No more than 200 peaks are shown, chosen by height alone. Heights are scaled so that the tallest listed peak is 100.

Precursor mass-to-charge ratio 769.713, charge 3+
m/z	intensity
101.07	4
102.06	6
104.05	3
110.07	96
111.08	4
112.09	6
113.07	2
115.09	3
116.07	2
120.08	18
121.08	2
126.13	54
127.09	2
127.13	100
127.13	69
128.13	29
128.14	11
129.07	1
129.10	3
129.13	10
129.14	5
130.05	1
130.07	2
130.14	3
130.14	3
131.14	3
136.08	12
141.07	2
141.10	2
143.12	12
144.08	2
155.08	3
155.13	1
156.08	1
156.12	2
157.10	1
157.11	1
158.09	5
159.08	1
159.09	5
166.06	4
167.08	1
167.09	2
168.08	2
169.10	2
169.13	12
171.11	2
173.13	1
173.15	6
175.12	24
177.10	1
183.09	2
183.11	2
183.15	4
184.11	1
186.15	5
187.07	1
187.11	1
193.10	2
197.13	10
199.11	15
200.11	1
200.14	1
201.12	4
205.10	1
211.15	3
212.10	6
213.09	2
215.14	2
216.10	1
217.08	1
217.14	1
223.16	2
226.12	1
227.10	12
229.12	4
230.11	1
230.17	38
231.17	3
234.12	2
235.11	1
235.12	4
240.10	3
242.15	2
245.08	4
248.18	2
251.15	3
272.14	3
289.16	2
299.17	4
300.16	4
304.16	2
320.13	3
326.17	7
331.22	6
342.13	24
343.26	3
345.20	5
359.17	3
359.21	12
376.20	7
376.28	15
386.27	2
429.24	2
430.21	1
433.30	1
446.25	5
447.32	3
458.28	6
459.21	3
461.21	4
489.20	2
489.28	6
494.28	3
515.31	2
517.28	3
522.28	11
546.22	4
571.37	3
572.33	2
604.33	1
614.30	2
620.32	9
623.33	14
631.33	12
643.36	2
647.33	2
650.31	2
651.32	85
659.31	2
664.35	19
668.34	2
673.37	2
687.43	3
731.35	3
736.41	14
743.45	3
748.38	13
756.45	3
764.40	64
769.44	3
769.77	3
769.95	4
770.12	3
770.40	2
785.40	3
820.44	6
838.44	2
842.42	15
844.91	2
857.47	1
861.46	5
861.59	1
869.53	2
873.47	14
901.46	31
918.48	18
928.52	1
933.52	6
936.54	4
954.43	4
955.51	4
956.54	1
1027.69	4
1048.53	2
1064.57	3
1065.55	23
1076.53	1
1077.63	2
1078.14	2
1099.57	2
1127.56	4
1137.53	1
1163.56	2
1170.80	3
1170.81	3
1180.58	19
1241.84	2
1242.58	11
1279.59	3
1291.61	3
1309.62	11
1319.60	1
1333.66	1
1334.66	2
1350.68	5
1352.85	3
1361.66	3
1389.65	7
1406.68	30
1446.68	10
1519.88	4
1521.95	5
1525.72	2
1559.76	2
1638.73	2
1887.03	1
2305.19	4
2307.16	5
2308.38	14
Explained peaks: y1 +R at 175.12, y2 +N at 289.16, y3 +S at 376.20, y4 +I at 489.28, y5 +M at 620.32, y6 +Q at 748.38, y7 +L at 861.46, y8 +G at 918.48, y9 +F at 1065.55, y10 +D at 1180.58, y11 +E at 1309.62, y12 +P at 1406.68, y16+++ at 650.31, b1 +(+229.16)-E at 359.21, b2 +Y at 522.28, b3 +E at 651.32, b4 +I at 764.40, b5 +H at 901.46, b7 +PE at 1127.56, b8 +D at 1242.58, b9 +F at 1389.65, b10 +G at 1446.68, b11 +L at 1559.76, y1-H2O at 157.11, y1-NH3 at 158.09, y2-NH3 at 272.14, y3-NH3 at 359.17, y6-NH3 at 731.35, y9-NH3 at 1048.53, y10-NH3 at 1163.56, y11-H2O at 1291.61, y13-H2O at 1525.72, a1 at 331.22, a2 at 494.28, a3 at 623.33, a4 at 736.41, a5 at 873.47, a7 at 1099.57, a9 at 1361.66, internal-GL-CO at 143.12, internal-GL at 171.11, internal-IS-CO at 173.13, internal-FG-CO at 177.10, internal-IS-H2O at 183.11, internal-PE-CO at 199.11, internal-IS at 201.12, internal-FG at 205.10, internal-ED-CO at 217.08, internal-IH-CO at 223.16, internal-PE at 227.10, internal-HP at 235.12, internal-LQ at 242.15, internal-ED at 245.08, internal-IH at 251.15, internal-GLQ at 299.17, internal-DFG at 320.13, internal-PED at 342.13, internal-GLQM at 430.21, internal-PEDF at 489.20, internal-PEDFG at 546.22, internal-PEDFGL at 659.31, imm(Q) at 101.07, imm(E) at 102.06, imm(M) at 104.05, imm(H) at 110.07, imm(R-NH3) at 112.09, imm(F) at 120.08, imm(Y) at 136.08, whole tag at 230.17, tag reporter at 126.13, tag reporter at 127.13, tag reporter at 127.13, tag reporter at 128.13, tag reporter at 128.14, tag reporter at 129.13, tag reporter at 129.14, tag reporter at 130.14, tag reporter at 130.14, tag reporter at 131.14, imm(H) 13C at 111.08, imm(F) 13C at 121.08, internal-PE-CO 13C at 200.11, whole tag 13C at 231.17
Possible sequences:
* (+229.16)-EYEIHPEDFGLQMISNR (99%)
PTMs: a TMT 6/10/11-plex tag on the N-terminus
Molecular formula: C99[13C]4H156N25[15N]O32S
Source protein: Anthranilate phosphoribosyltransferase (trpD, Q0K6I1)
Protein positions: 248-264
Species: Cupriavidus necator
Residues whose order the peaks leave open: none

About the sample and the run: The sample is from Cupriavidus necator H16. Sample conditions: strain: H16; material: cells. Proteolytic enzyme: trypsin. The instrument was Q Exactive. Fragment m/z values are singly charged equivalents where a charge could be assigned, and as recorded otherwise.